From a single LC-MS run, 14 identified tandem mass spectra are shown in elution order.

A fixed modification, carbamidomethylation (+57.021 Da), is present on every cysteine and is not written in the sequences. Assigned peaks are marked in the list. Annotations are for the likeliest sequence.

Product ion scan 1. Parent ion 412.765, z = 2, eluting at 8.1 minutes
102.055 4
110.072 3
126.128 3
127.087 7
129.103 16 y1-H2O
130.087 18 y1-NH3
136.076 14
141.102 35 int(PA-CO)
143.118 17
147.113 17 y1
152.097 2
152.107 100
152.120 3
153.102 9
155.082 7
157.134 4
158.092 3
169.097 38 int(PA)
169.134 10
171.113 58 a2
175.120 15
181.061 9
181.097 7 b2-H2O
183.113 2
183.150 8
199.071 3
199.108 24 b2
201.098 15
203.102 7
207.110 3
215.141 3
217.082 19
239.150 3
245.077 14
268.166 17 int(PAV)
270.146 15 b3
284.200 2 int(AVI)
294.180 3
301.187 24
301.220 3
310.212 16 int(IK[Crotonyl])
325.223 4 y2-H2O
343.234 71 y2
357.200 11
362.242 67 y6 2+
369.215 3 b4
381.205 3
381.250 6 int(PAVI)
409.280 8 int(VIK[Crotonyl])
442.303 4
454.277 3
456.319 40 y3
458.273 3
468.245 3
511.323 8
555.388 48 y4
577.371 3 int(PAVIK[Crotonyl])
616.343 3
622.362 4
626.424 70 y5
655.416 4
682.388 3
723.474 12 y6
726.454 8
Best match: TPAVIK[Crotonyl]K
ID confidence: almost certain, 99%
Other possibilities: none in contention
Molecular formula: C39H69N9O10 | Matched intensity: 62% | Bond coverage: 6 of 6 | Protein: DNA-binding protein H-NS (hns, P0ACG0)

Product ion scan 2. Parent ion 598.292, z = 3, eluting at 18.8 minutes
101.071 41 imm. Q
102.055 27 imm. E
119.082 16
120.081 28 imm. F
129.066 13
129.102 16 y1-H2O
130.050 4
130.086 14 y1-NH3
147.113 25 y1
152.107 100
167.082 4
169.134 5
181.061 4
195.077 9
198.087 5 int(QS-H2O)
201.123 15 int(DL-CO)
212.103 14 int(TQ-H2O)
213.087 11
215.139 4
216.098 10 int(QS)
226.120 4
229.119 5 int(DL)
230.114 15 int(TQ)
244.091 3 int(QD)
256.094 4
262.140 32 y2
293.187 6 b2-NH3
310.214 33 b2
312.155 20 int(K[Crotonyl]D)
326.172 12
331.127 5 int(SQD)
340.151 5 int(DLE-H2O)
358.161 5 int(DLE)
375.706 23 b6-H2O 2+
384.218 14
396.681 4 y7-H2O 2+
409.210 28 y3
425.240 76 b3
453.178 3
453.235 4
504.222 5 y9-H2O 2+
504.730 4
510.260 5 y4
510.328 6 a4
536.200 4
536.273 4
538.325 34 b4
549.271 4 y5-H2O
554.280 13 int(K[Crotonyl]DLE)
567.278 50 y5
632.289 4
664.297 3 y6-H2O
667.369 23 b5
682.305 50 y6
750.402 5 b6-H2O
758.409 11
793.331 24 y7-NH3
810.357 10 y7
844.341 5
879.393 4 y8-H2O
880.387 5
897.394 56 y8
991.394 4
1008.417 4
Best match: LK[Crotonyl]DLETQSQDGTFDK
ID confidence: almost certain, 99%
Other possibilities: none in contention
Molecular formula: C77H121N19O30 | Matched intensity: 74% | Bond coverage: 12 of 14 | Protein: Small ribosomal subunit protein uS2 (rpsB, P0A7V2)

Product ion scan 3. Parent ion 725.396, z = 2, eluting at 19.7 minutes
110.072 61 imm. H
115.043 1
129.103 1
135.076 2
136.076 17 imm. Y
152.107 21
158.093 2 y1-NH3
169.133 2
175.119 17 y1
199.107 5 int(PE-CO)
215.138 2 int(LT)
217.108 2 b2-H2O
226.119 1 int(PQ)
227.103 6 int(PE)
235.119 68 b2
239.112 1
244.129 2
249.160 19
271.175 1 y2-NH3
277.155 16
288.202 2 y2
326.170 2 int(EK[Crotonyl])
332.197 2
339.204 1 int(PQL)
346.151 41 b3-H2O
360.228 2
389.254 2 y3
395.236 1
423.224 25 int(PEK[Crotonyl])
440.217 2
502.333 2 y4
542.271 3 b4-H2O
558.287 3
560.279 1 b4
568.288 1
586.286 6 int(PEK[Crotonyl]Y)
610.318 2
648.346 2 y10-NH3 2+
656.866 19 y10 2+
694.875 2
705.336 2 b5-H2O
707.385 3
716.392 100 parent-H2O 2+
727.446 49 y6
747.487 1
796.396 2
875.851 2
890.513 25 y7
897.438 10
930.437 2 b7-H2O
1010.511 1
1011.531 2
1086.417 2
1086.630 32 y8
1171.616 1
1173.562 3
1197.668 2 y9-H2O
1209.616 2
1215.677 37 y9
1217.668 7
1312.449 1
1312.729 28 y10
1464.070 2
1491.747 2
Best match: HPEK[Crotonyl]YPQLTIR
ID confidence: almost certain, 99%
Other possibilities: none in contention
Molecular formula: C67H104N18O18 | Matched intensity: 83% | Bond coverage: 9 of 10 | Protein: Autonomous glycyl radical cofactor (grcA, P68067)

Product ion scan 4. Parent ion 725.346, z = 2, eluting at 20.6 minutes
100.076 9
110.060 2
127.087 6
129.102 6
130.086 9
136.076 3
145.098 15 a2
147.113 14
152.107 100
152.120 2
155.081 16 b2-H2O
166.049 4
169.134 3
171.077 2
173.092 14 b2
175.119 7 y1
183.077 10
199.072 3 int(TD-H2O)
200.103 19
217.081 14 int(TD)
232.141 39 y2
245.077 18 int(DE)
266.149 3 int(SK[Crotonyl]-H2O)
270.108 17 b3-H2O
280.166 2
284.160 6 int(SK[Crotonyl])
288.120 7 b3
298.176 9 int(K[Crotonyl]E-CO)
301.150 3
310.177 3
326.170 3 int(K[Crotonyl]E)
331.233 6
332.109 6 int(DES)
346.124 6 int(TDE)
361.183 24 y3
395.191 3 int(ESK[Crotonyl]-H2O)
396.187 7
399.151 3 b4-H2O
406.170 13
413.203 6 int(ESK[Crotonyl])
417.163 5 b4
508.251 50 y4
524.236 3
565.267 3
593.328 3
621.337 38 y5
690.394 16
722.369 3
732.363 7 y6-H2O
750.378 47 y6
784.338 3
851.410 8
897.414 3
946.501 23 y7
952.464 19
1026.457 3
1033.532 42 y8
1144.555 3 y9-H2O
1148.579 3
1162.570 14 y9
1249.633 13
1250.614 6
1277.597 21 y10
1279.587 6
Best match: ATDESK[Crotonyl]ELFEGR
ID confidence: almost certain, 99%
Other possibilities: none in contention
Molecular formula: C62H96N16O24 | Matched intensity: 60% | Bond coverage: 10 of 11 | Protein: Catalase-peroxidase 1 (katG1, Q7A978)

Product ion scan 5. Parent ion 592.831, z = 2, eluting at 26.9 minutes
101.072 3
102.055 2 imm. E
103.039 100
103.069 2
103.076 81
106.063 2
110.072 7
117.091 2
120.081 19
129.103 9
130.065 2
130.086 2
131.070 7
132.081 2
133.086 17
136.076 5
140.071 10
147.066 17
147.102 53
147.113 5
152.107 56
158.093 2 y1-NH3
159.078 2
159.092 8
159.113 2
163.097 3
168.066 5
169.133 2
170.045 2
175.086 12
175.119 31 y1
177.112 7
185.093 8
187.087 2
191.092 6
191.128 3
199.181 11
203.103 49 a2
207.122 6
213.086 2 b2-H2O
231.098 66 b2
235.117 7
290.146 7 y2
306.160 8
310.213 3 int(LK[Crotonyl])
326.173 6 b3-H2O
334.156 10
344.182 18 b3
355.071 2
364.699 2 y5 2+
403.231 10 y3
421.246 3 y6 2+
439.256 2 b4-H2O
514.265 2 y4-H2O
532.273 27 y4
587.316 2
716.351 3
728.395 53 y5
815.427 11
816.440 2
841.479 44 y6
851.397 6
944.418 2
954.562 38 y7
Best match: TELLK[Crotonyl]ELDR
ID confidence: almost certain, 99%
Other possibilities: none in contention
Molecular formula: C52H89N13O18 | Matched intensity: 41% | Bond coverage: 7 of 8 | Protein: Cell division protein ZapD (zapD, Q8X988)

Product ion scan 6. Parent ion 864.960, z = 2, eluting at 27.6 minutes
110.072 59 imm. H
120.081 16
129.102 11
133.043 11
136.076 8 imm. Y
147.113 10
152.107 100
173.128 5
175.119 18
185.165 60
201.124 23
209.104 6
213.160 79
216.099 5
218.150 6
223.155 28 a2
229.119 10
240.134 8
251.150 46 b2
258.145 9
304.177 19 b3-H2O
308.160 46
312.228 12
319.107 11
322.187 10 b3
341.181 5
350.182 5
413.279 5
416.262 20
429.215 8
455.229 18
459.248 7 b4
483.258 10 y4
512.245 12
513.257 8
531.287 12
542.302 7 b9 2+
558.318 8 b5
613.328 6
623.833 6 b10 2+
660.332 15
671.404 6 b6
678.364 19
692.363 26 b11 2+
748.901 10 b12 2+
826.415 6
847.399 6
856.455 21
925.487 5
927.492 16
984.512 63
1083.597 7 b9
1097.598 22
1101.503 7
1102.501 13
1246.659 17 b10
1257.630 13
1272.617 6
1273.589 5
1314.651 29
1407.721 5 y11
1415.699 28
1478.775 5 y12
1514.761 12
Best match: HLAHVLSEK[Crotonyl]YHLVD
ID confidence: almost certain, 99%
Other possibilities: none in contention
Molecular formula: C80H121N21O22 | Matched intensity: 25% | Bond coverage: 9 of 13 | Protein: Protein YciN (yciN, P0AB63)

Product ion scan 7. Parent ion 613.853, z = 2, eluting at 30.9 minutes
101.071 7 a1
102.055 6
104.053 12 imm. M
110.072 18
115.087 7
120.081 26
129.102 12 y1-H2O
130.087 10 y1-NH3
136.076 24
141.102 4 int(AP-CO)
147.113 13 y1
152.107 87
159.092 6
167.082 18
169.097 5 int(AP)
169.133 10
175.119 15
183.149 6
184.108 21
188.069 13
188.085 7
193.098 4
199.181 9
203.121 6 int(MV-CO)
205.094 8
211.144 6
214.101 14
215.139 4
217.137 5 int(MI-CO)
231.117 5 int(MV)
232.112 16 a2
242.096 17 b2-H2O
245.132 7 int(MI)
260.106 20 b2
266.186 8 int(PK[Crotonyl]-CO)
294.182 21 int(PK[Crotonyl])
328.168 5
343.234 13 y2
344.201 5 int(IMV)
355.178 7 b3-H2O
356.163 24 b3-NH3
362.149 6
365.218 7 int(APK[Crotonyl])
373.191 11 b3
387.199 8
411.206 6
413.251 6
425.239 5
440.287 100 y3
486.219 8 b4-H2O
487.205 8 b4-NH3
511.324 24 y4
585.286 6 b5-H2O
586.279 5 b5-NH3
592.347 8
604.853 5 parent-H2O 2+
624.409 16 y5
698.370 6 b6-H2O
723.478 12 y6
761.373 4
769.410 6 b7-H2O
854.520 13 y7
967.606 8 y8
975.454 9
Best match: QMIMVLAPK[Crotonyl]K
ID confidence: almost certain, 99%
Other possibilities: none in contention
Molecular formula: C56H99N13O13S2 | Matched intensity: 55% | Bond coverage: 8 of 9 | Protein: Translation initiation factor IF-3 (infC, P0A709)

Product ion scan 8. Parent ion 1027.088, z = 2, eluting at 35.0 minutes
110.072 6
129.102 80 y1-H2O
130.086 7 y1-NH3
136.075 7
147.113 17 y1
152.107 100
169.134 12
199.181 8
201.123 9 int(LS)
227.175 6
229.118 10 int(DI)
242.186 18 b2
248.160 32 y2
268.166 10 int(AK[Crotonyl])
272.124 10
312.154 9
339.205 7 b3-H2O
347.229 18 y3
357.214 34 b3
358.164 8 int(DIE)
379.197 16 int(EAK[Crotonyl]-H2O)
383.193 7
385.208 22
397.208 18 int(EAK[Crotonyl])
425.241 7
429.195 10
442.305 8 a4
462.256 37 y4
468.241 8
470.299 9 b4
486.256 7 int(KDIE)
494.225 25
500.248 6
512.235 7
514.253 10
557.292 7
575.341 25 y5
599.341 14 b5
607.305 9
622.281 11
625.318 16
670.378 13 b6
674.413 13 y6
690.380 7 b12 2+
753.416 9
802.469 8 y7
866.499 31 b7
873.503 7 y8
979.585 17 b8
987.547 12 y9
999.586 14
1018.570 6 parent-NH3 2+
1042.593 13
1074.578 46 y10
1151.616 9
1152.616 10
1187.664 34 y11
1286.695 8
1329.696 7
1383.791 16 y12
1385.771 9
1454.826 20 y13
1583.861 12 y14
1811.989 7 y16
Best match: IKDIEAK[Crotonyl]LSNAQVIDVTK
ID confidence: highly likely, 90%
Other possibilities: none in contention
Molecular formula: C91H157N23O30 | Matched intensity: 62% | Bond coverage: 16 of 17 | Protein: Transcription elongation factor GreA (greA, P0A6W7)

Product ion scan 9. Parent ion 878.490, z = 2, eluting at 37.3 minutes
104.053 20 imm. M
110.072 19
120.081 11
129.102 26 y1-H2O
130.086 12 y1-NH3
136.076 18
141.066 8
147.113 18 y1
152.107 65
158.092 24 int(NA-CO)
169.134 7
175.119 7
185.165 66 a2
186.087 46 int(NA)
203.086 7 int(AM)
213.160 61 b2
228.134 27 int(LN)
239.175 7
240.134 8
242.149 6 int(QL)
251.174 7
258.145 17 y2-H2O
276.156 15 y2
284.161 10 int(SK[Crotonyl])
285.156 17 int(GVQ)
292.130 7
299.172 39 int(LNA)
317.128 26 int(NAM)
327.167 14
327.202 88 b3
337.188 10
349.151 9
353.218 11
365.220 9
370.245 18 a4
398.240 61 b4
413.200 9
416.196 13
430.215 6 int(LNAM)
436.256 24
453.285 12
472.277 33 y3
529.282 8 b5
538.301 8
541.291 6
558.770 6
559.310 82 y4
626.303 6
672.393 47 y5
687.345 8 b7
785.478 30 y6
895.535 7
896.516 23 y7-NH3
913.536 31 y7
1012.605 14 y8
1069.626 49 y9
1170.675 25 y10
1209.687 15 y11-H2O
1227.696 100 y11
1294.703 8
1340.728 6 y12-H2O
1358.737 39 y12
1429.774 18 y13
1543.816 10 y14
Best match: VLNAMGTGVQLLSK[Crotonyl]EK
ID confidence: almost certain, 99%
Other possibilities: none in contention
Molecular formula: C77H134N20O24S | Matched intensity: 78% | Bond coverage: 14 of 15 | Protein: Anaerobic glycerol-3-phosphate dehydrogenase subunit C (glpC, P0A997)

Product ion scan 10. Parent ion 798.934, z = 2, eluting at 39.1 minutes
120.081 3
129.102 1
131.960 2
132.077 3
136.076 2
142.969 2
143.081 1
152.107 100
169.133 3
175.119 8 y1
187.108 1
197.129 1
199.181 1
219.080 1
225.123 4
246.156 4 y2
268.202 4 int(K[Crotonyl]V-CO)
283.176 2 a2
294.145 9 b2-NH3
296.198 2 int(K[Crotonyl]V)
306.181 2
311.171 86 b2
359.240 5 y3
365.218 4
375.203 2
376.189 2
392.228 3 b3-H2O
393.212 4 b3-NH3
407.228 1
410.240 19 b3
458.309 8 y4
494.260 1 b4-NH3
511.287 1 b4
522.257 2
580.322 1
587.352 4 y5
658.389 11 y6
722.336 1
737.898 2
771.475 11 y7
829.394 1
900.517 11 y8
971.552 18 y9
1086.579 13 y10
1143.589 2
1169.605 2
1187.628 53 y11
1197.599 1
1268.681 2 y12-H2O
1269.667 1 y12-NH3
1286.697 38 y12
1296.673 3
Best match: NK[Crotonyl]VTDAEIAEVLAR
ID confidence: almost certain, 99%
Other possibilities: none in contention
Molecular formula: C69H117N19O24 | Matched intensity: 68% | Bond coverage: 12 of 13 | Protein: Chaperone protein ClpB (clpB, P63285)

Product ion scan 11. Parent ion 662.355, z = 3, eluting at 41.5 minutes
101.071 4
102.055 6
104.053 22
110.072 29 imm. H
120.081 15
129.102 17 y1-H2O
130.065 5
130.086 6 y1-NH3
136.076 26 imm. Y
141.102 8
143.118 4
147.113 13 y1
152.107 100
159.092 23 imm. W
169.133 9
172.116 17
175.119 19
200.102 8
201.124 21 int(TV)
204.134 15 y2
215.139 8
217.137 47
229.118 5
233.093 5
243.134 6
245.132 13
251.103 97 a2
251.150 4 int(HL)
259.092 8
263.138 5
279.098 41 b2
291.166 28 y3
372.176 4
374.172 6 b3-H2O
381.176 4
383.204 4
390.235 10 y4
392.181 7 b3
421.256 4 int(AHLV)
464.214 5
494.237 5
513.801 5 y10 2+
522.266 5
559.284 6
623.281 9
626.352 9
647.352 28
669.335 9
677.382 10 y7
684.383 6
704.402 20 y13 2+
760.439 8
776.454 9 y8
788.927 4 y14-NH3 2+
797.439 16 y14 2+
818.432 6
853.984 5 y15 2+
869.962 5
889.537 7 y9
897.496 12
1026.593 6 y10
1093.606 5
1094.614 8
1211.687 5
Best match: DYLWK[Crotonyl]NAHLVSTVVSGK
ID confidence: almost certain, 99%
Other possibilities: none in contention
Molecular formula: C92H141N23O26 | Matched intensity: 49% | Bond coverage: 11 of 16 | Protein: Protein YhgF (yhgF, P46837)

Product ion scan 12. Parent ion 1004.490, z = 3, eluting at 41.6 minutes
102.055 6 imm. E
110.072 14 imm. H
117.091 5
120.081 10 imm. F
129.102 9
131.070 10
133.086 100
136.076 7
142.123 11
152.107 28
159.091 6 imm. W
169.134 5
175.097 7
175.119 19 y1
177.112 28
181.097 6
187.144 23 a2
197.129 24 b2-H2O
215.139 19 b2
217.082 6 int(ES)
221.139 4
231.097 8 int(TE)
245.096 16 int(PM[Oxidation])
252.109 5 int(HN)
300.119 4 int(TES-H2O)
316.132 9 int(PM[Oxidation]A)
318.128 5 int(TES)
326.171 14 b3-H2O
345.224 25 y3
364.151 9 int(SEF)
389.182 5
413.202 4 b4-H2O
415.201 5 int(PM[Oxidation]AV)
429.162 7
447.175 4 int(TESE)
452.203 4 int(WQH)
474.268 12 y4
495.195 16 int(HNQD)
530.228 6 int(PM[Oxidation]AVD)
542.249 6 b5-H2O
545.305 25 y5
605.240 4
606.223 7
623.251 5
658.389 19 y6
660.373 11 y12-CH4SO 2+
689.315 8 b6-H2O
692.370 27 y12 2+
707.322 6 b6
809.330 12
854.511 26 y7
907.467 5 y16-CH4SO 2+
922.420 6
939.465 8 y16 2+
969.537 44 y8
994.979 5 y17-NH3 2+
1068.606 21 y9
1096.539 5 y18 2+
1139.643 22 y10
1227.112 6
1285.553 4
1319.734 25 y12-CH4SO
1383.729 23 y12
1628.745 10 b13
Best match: ITESEFLWQHNQDPM[Oxidation]AVDK[Crotonyl]LAEGIR
ID confidence: almost certain, 99%
Other possibilities: none in contention
Molecular formula: C133H203N35O43S | Matched intensity: 67% | Bond coverage: 14 of 24 | Protein: Transaldolase B (talB, P0A871)

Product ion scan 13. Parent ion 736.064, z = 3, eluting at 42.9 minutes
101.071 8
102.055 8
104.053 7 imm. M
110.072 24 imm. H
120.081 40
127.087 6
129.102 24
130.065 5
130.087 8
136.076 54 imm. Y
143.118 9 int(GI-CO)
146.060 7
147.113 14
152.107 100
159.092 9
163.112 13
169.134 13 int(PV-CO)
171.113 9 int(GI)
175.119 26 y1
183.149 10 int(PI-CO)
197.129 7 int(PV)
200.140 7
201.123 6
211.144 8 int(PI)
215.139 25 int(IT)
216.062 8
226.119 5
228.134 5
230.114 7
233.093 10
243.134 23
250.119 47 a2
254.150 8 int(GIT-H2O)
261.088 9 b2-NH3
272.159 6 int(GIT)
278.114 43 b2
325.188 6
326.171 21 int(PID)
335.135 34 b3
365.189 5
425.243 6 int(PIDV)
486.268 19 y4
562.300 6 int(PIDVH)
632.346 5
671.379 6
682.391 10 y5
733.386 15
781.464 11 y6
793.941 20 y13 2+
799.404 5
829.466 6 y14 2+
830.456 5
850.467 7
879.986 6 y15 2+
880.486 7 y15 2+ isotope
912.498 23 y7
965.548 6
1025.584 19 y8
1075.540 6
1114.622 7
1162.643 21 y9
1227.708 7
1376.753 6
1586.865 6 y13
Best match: NYGITAPIDVHLMVK[Crotonyl]PVDR
ID confidence: almost certain, 99%
Other possibilities: none in contention
Molecular formula: C100H160N26O28S | Matched intensity: 57% | Bond coverage: 12 of 18 | Protein: Ribulose-phosphate 3-epimerase (rpe, P0AG09)

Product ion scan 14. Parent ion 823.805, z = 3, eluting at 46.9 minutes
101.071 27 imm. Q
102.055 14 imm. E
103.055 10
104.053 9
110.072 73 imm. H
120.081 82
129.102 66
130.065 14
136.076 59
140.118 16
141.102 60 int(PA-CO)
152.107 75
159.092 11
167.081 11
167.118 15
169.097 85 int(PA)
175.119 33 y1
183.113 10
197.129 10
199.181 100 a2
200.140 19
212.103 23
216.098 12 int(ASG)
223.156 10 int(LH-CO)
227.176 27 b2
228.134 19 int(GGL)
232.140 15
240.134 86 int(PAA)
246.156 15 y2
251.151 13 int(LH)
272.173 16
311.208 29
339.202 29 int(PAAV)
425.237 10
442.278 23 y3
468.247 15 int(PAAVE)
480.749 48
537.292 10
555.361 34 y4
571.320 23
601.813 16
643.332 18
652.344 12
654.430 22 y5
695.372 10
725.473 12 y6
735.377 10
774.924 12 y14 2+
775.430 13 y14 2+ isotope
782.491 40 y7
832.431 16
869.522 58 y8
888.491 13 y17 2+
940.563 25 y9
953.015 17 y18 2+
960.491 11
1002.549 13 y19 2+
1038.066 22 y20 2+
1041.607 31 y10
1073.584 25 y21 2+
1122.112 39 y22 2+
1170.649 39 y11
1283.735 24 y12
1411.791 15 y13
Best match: LIPAAVEGGLHQIETASGAVLK[Crotonyl]AR
ID confidence: highly likely, 90%
Other possibilities: none in contention
Molecular formula: C110H185N31O33 | Matched intensity: 62% | Bond coverage: 20 of 23 | Protein: Alkyl hydroperoxide reductase subunit F (ahpF, P35340)

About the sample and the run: The biological material was derived from Escherichia coli. Conditions of this sample: material: whole-cell protein; genotype: wild type; extract: crotonyl-lysine peptide enrichment. The peptides come from proteins digested with trypsin. MS instrument: Q Exactive | fragmentation: HCD.